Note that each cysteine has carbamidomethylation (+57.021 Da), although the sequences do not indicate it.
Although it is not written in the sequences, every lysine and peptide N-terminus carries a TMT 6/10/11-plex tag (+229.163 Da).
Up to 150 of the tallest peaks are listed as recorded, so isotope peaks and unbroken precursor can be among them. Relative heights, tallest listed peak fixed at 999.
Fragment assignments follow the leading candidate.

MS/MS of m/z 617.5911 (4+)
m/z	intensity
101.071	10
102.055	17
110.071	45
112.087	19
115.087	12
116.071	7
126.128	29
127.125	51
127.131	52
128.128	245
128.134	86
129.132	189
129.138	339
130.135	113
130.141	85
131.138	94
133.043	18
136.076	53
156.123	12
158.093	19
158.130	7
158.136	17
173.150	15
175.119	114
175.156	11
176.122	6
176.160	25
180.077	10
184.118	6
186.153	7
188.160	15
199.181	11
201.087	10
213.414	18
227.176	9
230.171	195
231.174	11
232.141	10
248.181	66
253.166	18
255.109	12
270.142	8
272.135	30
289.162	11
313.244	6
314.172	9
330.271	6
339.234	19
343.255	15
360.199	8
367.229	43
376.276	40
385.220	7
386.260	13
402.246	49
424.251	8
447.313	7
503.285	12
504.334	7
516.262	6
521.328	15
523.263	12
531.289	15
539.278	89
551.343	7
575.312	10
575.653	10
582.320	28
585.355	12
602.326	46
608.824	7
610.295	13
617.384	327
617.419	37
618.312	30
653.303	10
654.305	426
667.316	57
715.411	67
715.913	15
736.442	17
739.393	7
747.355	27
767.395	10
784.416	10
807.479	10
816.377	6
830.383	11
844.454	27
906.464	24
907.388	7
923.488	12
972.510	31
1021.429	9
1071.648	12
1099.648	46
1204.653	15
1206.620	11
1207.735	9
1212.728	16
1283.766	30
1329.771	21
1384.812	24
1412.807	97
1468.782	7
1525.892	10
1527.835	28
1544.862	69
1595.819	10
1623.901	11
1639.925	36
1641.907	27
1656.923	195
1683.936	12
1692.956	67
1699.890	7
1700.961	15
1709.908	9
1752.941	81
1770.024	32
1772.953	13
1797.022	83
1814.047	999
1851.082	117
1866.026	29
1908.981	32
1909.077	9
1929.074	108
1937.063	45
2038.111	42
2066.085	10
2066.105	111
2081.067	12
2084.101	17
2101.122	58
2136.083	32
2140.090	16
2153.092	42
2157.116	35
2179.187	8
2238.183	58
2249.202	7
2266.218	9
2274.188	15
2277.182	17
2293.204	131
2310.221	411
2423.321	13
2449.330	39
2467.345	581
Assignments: 175.119 y1+ | 289.162 y2+ | 402.246 y3+ | 531.289 y4+ | 602.326 y5+ | 715.411 y6+ | 844.454 y7+ | 972.510 y8+ | 1329.771 y9+ | 1544.862 y11+ | 1700.961 y12+ | 1814.047 y13+ | 1929.074 y14+ | 2101.122 y16+ | 367.229 b1+ | 184.118 b1++ | 424.251 b2+ | 539.278 b3+ | 270.142 b3++ | 654.305 b4+ | 767.395 b5+ | 923.488 b6+ | 1623.901 b10+ | 1752.941 b11+ | 1866.026 b12+ | 1937.063 b13+ | 2066.105 b14+ | 2179.187 b15+ | 158.093 y1-NH3+ | 272.135 y2-NH3+ | 385.220 y3-NH3+ | 1412.807 y10-H2O+ | 1527.835 y11-NH3+ | 1683.936 y12-NH3+ | 1797.022 y13-NH3+ | 2084.101 y16-NH3+ | 906.464 b6-NH3+ | 339.234 a1+ | 739.393 a5+ | 1909.077 a13+ | 2038.111 a14+ | 2467.345 precursor+ | 201.087 int. AE | 314.172 int. EIA | 101.071 imm(Q) | 102.055 imm(E) | 110.071 imm(H) | 112.087 imm(R-NH3) | 230.171 tag ion | 126.128 tag reporter | 127.125 tag reporter | 127.131 tag reporter | 128.128 tag reporter | 128.134 tag reporter | 129.132 tag reporter | 129.138 tag reporter | 130.135 tag reporter | 130.141 tag reporter | 131.138 tag reporter | 176.122 y1+ M+1 | 231.174 tag ion M+1
First choice: HGDDLRNTKQEIAEINR
Match probability: 0.99
Next best: n/a
Theoretical neutral mass: 2466.3345 Da
Backbone bonds with an ion: 15 of 16

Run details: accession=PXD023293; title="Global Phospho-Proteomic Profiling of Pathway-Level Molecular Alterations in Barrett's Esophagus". Derived from Homo sapiens. Sample details: material: esophageal biopsy; multiplexed: Barrett's esophagus, paired adjacent normal and non-Barrett's control biopsies. Protease for the digest: trypsin. MS instrument: Q Exactive HF-X. Fragments with a clear isotope pattern were recalculated as singly charged ions.